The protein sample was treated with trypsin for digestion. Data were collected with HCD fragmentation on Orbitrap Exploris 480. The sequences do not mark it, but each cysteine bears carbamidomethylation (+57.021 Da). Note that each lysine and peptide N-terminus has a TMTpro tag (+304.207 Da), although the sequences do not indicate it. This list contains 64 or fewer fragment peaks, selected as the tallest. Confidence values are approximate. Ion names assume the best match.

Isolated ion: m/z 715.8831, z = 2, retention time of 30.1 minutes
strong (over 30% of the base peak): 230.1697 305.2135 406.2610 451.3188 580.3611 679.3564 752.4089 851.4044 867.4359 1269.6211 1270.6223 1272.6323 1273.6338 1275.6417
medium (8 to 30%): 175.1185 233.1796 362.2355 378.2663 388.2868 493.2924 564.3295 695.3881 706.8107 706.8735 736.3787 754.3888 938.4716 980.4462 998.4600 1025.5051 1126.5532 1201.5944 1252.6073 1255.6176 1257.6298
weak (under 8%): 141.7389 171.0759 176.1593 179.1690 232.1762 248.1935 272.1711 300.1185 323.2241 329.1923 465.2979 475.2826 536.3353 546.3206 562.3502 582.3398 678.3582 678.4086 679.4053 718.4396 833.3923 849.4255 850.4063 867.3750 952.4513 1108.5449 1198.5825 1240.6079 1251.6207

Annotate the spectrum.
451.3188 y1, 580.3611 y2, 695.3881 y3, 752.4089 y4, 867.4359 y5, 938.4716 y6, 1025.5051 y7, 406.2610 b1, 493.2924 b2, 564.3295 b3, 679.3564 b4, 736.3787 b5, 851.4044 b6, 980.4462 b7, 562.3502 y2-18, 678.3582 y3-17, 849.4255 y5-18, 850.4063 y5-17, 475.2826 b2-18, 546.3206 b3-18, 833.3923 b6-18, 378.2663 a1, 465.2979 a2, 536.3353 a3, 952.4513 a7, 706.8735 p-18^2, 305.2135 tag ion

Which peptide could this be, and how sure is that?
1) TSADGN(+0.98)EK (prob. 99%)

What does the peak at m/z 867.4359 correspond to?
It is y5 at m/z 867.4359: the last 5 residues (DGNEK), charge 1+.